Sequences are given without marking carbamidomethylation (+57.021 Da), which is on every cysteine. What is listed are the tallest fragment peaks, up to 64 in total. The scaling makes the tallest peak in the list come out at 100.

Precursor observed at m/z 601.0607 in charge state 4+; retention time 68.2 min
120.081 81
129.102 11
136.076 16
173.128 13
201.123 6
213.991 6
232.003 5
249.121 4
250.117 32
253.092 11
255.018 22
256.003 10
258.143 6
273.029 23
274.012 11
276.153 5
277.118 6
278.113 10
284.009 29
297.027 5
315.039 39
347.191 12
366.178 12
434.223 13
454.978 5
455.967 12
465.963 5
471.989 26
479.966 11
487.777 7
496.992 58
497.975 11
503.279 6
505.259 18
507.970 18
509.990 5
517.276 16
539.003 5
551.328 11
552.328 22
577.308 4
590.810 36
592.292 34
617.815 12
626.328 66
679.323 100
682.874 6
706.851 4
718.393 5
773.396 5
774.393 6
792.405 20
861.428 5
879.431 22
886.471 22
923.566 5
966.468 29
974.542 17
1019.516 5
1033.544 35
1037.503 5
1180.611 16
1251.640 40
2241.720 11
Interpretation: NYIRPEIFFALASSLSSASAEK
Reliability: 99%
Mods: none
Monoisotopic mass: 2400.2325 Da
Precursor error: -7.8 ppm
Bond coverage: 16 of 21
Source protein: Interleukin-37 (IL37, Q9NZH6)
Position in protein: 84-105
Organism: Homo sapiens
Order not fixed by the main ion series: N1-Y2, I3-E6, E21-K22
Ion assignments:
120.081 81 imm. F
129.102 11 y1-H2O
136.076 16 imm. Y
173.128 13 int SL-CO
201.123 6 int SL
213.991 6 ?
232.003 5 ?
249.121 4 ?
250.117 32 a2
253.092 11 ?
255.018 22 ?
256.003 10 ?
258.143 6 y2-H2O
273.029 23 ?
274.012 11 ?
276.153 5 y2
277.118 6 ?
278.113 10 b2
284.009 29 ?
297.027 5 ?
315.039 39 ?
347.191 12 y3
366.178 12 int FFA
434.223 13 y4
454.978 5 ?
455.967 12 ?
465.963 5 ?
471.989 26 ?
479.966 11 ?
487.777 7 ?
496.992 58 ?
497.975 11 ?
503.279 6 ?
505.259 18 y5
507.970 18 ?
509.990 5 ?
517.276 16 b8++
539.003 5 ?
551.328 11 ?
552.328 22 ?
577.308 4 ?
590.810 36 b9++
592.292 34 y6
617.815 12 b10-NH3++
626.328 66 b10++
679.323 100 y7
682.874 6 b11++
706.851 4 ?
718.393 5 b12++
773.396 5 b6
774.393 6 y8-H2O
792.405 20 y8
861.428 5 y9-H2O
879.431 22 y9
886.471 22 b7
923.566 5 ?
966.468 29 y10
974.542 17 ?
1019.516 5 ?
1033.544 35 b8
1037.503 5 y11
1180.611 16 b9
1251.640 40 b10
2241.720 11 ?

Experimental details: Species sampled: Homo sapiens. Digestion of the proteins employed trypsin. Ion dissociation was performed by HCD.